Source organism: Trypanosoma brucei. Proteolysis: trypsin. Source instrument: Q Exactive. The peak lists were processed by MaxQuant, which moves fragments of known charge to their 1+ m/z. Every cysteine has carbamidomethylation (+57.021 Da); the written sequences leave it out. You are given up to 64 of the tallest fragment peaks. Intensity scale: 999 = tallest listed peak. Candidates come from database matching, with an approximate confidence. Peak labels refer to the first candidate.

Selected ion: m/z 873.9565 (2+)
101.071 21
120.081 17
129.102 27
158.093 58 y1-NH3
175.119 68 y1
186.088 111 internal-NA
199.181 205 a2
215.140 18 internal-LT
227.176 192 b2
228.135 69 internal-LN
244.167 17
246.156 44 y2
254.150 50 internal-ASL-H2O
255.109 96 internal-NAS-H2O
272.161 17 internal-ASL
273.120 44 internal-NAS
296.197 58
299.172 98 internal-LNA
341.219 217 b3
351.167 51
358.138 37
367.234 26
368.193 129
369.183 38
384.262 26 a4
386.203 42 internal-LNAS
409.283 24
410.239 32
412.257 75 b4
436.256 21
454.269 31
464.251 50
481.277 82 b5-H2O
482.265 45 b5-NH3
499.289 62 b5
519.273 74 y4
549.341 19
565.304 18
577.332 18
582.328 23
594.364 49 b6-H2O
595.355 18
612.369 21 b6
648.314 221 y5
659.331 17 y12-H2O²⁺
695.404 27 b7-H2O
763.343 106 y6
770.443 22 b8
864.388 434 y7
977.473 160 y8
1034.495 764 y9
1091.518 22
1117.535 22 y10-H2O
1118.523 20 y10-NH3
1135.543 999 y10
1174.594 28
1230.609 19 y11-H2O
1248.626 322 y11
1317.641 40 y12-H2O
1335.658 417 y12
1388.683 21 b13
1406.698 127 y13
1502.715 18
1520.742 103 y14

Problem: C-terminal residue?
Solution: It is arginine (R).

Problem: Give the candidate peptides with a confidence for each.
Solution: ILNASLTGITDECLAR (99%)

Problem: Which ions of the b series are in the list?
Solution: b2, b3, b4, b5, b6, b8 and b13.

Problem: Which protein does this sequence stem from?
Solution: Leucine-rich repeat protein (LRRP), putative (Tb07.43M14.360, Q57V18), residues 233 to 248.

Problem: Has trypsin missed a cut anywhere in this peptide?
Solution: There are none.